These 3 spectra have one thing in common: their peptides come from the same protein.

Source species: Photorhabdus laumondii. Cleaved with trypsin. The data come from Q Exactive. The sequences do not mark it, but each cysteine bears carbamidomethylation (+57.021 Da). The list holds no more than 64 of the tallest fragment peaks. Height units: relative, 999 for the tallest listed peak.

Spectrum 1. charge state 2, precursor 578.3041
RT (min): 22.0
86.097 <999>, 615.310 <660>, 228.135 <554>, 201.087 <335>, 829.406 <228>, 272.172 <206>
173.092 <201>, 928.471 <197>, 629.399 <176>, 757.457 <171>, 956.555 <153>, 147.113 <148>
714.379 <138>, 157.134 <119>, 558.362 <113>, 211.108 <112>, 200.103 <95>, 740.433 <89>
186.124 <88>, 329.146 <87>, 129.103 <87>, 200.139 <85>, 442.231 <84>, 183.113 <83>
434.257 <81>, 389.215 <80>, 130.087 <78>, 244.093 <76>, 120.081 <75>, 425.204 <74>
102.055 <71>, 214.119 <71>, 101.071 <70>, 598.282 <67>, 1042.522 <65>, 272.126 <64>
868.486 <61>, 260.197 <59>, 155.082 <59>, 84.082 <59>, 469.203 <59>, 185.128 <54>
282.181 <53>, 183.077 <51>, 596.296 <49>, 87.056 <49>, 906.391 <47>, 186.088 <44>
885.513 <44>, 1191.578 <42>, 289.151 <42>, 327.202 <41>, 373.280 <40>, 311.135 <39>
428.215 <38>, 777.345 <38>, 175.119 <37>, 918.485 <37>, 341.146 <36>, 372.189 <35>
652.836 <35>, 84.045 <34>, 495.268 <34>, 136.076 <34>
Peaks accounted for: immonium E-H2O at 84.045 | immonium K-NH3 at 84.082 | immonium L/I at 86.097 | immonium N at 87.056 | immonium Q at 101.071 | immonium E at 102.055 | y1-H2O at 129.103 | y1-NH3 at 130.087 | y1 at 147.113 | int NV-CO at 186.124 | a2 at 200.139 | b2-NH3 at 211.108 | int NV at 214.119 | b2 at 228.135 | int EN at 244.093 | b3 at 327.202 | int NVD at 329.146 | int PEN at 341.146 | y3-NH3 at 372.189 | y3 at 389.215 | b4-NH3 at 425.204 | int NVDV at 428.215 | b4 at 442.231 | int PENQ at 469.203 | y5-NH3 at 598.282 | y5 at 615.310 | y6 at 714.379 | y7 at 829.406 | y8 at 928.471 | y9 at 1042.522
Likeliest peptide: INVDVPENQK, 99%
Probable second peptide in the scan: AEAQQAGQLLK/2 at m/z 578.82, with b2 at 201.087 | y2 at 260.197 | b3 at 272.126 | y3 at 373.280 | y5 at 558.362 | y6 at 629.399 | y7 at 757.457 | y8 at 885.513 | y9 at 956.555

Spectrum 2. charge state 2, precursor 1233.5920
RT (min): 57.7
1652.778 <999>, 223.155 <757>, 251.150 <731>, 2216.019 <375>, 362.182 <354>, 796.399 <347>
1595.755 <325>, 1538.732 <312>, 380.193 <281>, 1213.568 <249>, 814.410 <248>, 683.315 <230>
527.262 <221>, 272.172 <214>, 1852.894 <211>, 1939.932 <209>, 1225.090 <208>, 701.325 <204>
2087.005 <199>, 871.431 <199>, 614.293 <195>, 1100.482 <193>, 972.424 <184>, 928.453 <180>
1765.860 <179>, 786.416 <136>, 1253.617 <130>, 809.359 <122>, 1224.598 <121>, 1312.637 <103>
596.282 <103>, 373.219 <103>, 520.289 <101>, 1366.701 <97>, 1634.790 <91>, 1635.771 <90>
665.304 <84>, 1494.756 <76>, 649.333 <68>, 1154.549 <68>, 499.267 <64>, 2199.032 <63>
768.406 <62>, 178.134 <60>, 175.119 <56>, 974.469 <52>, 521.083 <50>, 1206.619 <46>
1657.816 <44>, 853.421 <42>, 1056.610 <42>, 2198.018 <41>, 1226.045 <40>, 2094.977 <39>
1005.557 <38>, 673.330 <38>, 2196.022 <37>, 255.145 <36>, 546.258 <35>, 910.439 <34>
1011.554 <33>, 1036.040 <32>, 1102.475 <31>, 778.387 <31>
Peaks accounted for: y1 at 175.119 | a2 at 223.155 | b2 at 251.150 | y2-NH3 at 255.145 | y2 at 272.172 | b3-H2O at 362.182 | y3 at 373.219 | b3 at 380.193 | a4 at 499.267 | y4 at 520.289 | b4 at 527.262 | b5-H2O at 596.282 | b5 at 614.293 | y5 at 649.333 | a6 at 673.330 | b6-H2O at 683.315 | b6 at 701.325 | a7 at 786.416 | b7-H2O at 796.399 | y6 at 809.359 | b7 at 814.410 | b8-H2O at 853.421 | b8 at 871.431 | b9-H2O at 910.439 | b9 at 928.453 | y7 at 972.424 | y8 at 1100.482 | b11 at 1154.549 | y9 at 1213.568 | prec-H2O++ at 1224.598 | prec-NH3++ at 1225.090 | b12 at 1253.617 | y10 at 1312.637 | b13 at 1366.701 | b14 at 1494.756 | y12 at 1538.732 | y13 at 1595.755 | y14 at 1652.778 | b15 at 1657.816 | y15 at 1765.860 | y16 at 1852.894 | y17 at 1939.932 | y18 at 2087.005 | y19-H2O at 2198.018 | y19-H2O M+1 at 2199.032 | y19 at 2216.019
Likeliest peptide: HIEFSSIGGPEVLQYCEFTPR, 99%

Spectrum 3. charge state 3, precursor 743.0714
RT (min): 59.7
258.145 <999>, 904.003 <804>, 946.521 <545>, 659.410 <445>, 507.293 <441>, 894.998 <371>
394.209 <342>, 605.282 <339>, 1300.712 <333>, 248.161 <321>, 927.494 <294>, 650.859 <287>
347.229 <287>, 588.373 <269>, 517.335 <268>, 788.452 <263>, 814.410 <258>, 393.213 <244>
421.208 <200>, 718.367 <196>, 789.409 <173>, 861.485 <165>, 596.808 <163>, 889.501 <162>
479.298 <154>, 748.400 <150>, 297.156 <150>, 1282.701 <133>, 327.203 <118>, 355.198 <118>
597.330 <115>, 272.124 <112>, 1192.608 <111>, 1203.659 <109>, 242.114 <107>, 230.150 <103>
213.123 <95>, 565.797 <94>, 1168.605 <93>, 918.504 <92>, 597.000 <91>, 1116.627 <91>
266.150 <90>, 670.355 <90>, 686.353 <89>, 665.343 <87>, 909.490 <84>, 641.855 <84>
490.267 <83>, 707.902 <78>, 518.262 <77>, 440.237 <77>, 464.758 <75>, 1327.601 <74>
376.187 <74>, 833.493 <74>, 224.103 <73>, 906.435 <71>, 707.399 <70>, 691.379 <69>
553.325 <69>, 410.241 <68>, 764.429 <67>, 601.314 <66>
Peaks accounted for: int PSG-H2O at 224.103 | a3 at 230.150 | int PSG at 242.114 | y2 at 248.161 | b3 at 258.145 | int PPA at 266.150 | int PAQ at 297.156 | y3 at 347.229 | int LPSG at 355.198 | a4 at 393.213 | int PPAQ at 394.209 | int PAQL at 410.241 | b4 at 421.208 | y10-H2O++ at 464.758 | a5 at 490.267 | int PPAQL at 507.293 | y5 at 517.335 | b5 at 518.262 | y6 at 588.373 | y14-H2O++ at 641.855 | y14++ at 650.859 | y7 at 659.410 | b7 at 686.353 | y15++ at 707.399 | y15++ M+1 at 707.902 | y8 at 788.452 | b8 at 814.410 | y9 at 889.501 | y19-H2O++ at 894.998 | y19++ at 904.003 | b9-H2O at 909.490 | b9 at 927.494 | y10 at 946.521 | y12 at 1116.627 | b12 at 1168.605 | y13 at 1203.659 | y14-H2O at 1282.701 | y14 at 1300.712
Likeliest peptide: SGLYPPAQLPSGLGTEAAGIVTK, 99%
Probable second peptide in the scan: GDVLADGPSTDLGELALGQNMR/3 at m/z 743.70, with b3 at 272.124 | y5 at 605.282 | y6 at 718.367 | y7 at 789.409 | b14 at 1327.601

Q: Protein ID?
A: NADPH:quinone reductase (GPY51_22880, A0A6L9JQG5).

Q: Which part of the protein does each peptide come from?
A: HIEFSSIGGPEVLQYCEFTPR (4-24), SGLYPPAQLPSGLGTEAAGIVTK (49-71), INVDVPENQK (292-301).

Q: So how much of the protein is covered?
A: 17%, that is 54 of 327 residues.